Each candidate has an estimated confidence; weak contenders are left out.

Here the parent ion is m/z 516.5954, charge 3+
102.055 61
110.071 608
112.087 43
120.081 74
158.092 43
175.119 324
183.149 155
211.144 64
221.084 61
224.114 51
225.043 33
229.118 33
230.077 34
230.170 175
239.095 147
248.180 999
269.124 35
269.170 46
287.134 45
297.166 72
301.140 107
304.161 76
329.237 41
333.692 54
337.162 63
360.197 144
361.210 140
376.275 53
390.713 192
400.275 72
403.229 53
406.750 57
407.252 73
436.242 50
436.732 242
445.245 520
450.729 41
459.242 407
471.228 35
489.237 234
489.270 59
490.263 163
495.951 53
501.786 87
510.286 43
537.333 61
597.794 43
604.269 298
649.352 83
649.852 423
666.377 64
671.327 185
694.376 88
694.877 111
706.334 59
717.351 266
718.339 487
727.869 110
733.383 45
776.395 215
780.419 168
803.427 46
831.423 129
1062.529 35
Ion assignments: 175.119 = y1, 360.197 = y3, 489.237 = y4, 604.269 = y5, 717.351 = y6, 361.210 = b1, 489.270 = b2, 718.339 = b4, 831.423 = b5, 158.092 = y1-NH3, 471.228 = y4-H2O, 803.427 = a5, 102.055 = E immonium, 112.087 = R-NH3 immonium, 230.170 = intact tag
Suggested sequence: (tmt)-MQDNILDEGQR (prob. 0.99)
Monoisotopic mass: 1546.7612 Da | Share of listed intensity explained: 27% | Backbone bonds with an ion: 8 of 10 | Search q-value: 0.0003 | Protein: DUF47 family protein (DQK91_16095, A0A6P1ZH52) | Species: Oceanidesulfovibrio marinus | Observed mass: 1546.764 Da

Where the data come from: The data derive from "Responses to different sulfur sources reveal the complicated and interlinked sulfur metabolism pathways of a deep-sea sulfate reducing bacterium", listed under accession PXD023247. Taxon: Oceanidesulfovibrio marinus. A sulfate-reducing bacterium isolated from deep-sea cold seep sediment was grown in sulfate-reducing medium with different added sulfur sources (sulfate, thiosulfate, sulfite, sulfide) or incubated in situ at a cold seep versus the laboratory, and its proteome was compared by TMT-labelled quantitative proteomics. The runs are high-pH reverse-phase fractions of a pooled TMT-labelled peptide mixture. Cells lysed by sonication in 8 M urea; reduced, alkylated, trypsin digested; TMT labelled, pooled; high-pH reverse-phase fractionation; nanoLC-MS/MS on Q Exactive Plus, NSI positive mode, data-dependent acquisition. Experimental condition: run type: fraction series; strain: CS1; material: cells. The protease here was trypsin. The mass spectrometer used was Q Exactive Plus, with HCD as the fragmentation method.